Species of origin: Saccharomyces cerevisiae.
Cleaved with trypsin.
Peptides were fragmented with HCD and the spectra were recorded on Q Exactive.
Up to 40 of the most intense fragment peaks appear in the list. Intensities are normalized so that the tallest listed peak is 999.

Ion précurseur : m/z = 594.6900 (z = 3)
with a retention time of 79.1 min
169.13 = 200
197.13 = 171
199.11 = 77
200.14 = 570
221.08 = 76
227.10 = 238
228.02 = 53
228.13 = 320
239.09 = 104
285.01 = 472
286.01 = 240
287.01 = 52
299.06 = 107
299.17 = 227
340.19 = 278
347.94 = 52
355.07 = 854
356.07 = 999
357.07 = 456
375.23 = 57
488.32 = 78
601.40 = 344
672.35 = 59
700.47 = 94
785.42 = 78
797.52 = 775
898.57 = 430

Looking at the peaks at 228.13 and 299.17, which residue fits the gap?
The observed gap, 71.04, agrees with the residue mass of alanine (A), 71.04.

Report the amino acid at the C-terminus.
R, that is, arginine.

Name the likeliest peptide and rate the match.
  NIAFPELVTPVIISLR (confident, 99%)

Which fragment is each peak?
y7 at 797.52 | a2 at 200.14 | y8 at 898.57 | y5 at 601.40 | b2 at 228.13 | internal PEL at 340.19 | internal PE at 227.10 | b3 at 299.17 | internal PV-28 at 169.13 | internal PV at 197.13 | y6 at 700.47 | b7 at 785.42 | y4 at 488.32 | internal TP at 199.11 | y3 at 375.23

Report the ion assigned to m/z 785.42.
m/z 785.42: b7, the first 7 residues (NIAFPEL), charge 1+.

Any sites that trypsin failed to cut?
None present.